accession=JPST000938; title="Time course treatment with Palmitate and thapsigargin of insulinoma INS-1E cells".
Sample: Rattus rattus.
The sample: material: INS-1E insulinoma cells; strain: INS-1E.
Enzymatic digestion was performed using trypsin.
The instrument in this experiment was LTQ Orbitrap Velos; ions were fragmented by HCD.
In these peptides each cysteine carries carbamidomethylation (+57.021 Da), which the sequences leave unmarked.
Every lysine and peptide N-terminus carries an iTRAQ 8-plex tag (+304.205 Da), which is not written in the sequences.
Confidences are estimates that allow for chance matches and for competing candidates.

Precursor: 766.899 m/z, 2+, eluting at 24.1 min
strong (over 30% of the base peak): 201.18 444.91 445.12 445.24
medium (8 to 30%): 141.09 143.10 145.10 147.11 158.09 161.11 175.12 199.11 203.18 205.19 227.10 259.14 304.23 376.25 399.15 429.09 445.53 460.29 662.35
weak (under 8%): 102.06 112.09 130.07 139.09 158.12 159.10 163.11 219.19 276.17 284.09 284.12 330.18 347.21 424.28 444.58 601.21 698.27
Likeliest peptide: APPEGDSDLATR
Confidence in the match: high, 99%
Could also be: nothing close
Monoisotopic mass: 1531.7785 Da | Bonds covered: 6 of 11 | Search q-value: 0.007 | Protein match: Neurobeachin-like 2 (Nbeal2, A0A8I6A0G8) | Residues: 352-363 | Measured neutral mass: 1531.783 Da
Explained peaks: 102.06 -> imm(E), 112.09 -> imm(R-17), 158.09 -> y1-17, 175.12 -> y1, 259.14 -> y2-17, 276.17 -> y2, 330.18 -> y3-17, 347.21 -> y3, 376.25 -> b1, 460.29 -> y4, 662.35 -> y6